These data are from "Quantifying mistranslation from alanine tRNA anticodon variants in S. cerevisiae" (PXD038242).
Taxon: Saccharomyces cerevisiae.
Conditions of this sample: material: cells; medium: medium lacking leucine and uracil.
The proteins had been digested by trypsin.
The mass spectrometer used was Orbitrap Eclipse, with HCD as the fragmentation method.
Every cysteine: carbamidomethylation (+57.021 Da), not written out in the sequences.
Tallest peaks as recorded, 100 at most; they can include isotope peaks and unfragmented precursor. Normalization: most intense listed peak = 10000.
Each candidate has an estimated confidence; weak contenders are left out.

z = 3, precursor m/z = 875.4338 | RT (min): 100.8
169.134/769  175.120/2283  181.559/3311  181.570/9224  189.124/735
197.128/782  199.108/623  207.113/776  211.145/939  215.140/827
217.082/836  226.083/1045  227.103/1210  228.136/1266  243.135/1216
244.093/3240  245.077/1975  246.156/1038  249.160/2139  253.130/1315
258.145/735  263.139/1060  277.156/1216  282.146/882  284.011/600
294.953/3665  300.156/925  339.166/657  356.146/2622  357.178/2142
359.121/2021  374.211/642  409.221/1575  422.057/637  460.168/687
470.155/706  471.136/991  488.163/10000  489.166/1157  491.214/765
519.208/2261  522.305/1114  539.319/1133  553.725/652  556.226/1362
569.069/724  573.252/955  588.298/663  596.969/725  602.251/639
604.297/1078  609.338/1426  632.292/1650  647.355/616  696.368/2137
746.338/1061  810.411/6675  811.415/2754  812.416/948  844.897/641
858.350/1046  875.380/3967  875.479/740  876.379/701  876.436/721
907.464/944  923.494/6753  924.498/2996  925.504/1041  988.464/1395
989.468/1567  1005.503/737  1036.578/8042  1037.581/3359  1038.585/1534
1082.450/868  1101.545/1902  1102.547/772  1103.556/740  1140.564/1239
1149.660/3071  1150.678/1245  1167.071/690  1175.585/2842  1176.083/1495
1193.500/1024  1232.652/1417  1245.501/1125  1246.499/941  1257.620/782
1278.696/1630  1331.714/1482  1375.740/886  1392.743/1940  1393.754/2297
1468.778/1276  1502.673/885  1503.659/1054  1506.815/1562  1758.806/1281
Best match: DENEIPEEYLNEILLNSSIYAR 0.99
PTMs: none; Elemental formula: C115H178N28O42; Precursor mass error: +5.4 ppm; Share of listed intensity explained: 49%; Protein: Vacuolar cation-transporting ATPase YPK9 (YPK9, Q12697); Position in protein: 1141-1162; Species: Saccharomyces cerevisiae; Residues the ladder does not order: D1-E2, I5-L10
Peak labels:
488.163: b4
1036.578: y9
923.494: y8
810.411: y7
1037.581: y9 isotope
1149.660: y10
924.498: y8 isotope
811.415: y7 isotope
356.146: PEE internal
1393.754: y12 isotope
175.120: y1
519.208: PEEY internal
357.178: NEI internal
696.368: y6
359.121: b3
245.077: b2
1392.743: y12
632.292: PEEYL internal
1278.696: y11
409.221: y3
1038.585: y9 2nd isotope
609.338: y5
489.166: b4 isotope
522.305: y4
746.338: PEEYLN internal
925.504: y8 2nd isotope
246.156: y2
471.136: b4-NH3
812.416: y7 2nd isotope
1375.740: y12-NH3
217.082: a2
470.155: b4-H2O
460.168: a4
339.166: NEI-H2O internal